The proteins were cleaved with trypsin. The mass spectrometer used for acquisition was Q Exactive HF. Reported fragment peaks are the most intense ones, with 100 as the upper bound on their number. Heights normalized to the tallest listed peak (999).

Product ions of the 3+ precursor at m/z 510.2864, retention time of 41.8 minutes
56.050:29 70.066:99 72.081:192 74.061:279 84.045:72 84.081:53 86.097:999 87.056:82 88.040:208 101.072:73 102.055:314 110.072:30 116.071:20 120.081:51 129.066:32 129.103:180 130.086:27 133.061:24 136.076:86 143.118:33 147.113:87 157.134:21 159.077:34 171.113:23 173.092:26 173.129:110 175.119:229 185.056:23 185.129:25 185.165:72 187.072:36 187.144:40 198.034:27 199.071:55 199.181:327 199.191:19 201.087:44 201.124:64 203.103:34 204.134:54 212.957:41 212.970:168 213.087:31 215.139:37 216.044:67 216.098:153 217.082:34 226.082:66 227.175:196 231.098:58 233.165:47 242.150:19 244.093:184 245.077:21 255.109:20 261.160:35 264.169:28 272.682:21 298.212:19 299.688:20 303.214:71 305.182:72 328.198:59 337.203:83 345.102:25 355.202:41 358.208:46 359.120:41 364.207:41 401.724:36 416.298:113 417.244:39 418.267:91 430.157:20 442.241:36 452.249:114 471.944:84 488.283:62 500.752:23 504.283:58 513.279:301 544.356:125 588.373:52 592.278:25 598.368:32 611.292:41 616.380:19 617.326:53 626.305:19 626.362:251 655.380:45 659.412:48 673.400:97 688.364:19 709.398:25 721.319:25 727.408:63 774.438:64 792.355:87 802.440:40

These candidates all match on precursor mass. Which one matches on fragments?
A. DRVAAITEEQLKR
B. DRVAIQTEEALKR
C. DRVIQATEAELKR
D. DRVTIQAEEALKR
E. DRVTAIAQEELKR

Answer: A, DRVAAITEEQLKR.

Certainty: 0.99
Annotated peaks:
72.081 V immonium
74.061 T immonium
84.045 E-H2O immonium
84.081 K-NH3 immonium
86.097 L/I immonium
88.040 a1
101.072 Q immonium
102.055 E immonium
143.118 internal VA-CO
157.134 internal AI-CO
171.113 internal VA
175.119 y1
185.129 internal AI
187.144 internal IT-CO
203.103 internal TE-CO
213.087 internal TE-H2O
215.139 internal IT
231.098 internal TE
242.150 internal QL
255.109 b2-NH3
264.169 y4-NH3^2
272.682 y4^2
303.214 y2
328.198 y5-H2O^2
337.203 y5^2
355.202 b7-H2O^2
364.207 b7^2
401.724 y6^2
416.298 y3
442.241 b4
452.249 y7^2
471.944 y12^3
504.283 p-H2O^3
513.279 b5
544.356 y4
598.368 a6
626.362 b6
673.400 y5
709.398 b7-H2O
727.408 b7
802.440 y6
Further peaks fit a co-eluting peptide: ILAEAMQDK/2 at m/z 509.77, with y1 147.113, b2 227.175, b3 298.212, y5 592.278, y6 721.319, y7 792.355